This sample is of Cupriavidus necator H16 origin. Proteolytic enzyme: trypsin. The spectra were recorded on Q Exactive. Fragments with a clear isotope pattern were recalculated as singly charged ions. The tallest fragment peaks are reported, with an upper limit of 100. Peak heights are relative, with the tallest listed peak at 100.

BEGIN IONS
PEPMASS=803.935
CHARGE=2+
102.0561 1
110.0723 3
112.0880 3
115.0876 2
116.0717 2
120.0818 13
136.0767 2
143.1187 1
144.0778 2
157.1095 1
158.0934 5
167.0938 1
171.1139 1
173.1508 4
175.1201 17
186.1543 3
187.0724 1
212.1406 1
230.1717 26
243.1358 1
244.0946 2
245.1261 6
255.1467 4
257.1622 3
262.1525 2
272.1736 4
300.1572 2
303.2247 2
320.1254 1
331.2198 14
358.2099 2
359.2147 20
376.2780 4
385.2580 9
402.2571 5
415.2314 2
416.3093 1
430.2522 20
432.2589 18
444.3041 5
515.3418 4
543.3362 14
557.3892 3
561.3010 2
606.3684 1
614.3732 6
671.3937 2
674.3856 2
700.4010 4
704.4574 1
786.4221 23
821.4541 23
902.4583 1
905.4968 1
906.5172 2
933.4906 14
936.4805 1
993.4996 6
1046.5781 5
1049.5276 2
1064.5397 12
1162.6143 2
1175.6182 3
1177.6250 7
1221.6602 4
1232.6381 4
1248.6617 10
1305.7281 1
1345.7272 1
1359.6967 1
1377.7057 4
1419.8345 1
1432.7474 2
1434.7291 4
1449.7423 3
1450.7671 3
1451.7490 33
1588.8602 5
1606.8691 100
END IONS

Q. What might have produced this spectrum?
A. [TMT6plex]-EAIAGDFLEGLSR (very strong, 99%)

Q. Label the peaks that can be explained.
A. 102.0561 is imm(E) | 112.0880 is imm(R-NH3) | 120.0818 is imm(F) | 143.1187 is internal GL-CO | 157.1095 is y1-H2O | 158.0934 is y1-NH3 | 171.1139 is internal GL | 175.1201 is y1 | 187.0724 is internal EG | 230.1717 is intact tag | 243.1358 is internal LE | 244.0946 is internal AGD | 245.1261 is y2-NH3 | 262.1525 is y2 | 300.1572 is internal LEG | 320.1254 is internal GDF | 331.2198 is a1 | 358.2099 is y3-NH3 | 359.2147 is b1 | 402.2571 is a2 | 415.2314 is y4-NH3 | 430.2522 is b2 | 432.2589 is y4 | 515.3418 is a3 | 543.3362 is b3 | 561.3010 is y5 | 614.3732 is b4 | 671.3937 is b5 | 674.3856 is y6 | 786.4221 is b6 | 821.4541 is y7 | 905.4968 is a7 | 933.4906 is b7 | 936.4805 is y8 | 993.4996 is y9 | 1046.5781 is b8 | 1064.5397 is y10 | 1175.6182 is b9 | 1177.6250 is y11 | 1232.6381 is b10 | 1248.6617 is y12 | 1345.7272 is b11 | 1432.7474 is b12 | 1606.8691 is precursor

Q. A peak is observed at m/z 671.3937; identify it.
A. The ion b5 gives the peak at m/z 671.3937; it corresponds to the first 5 residues (EAIAG), charge 1+.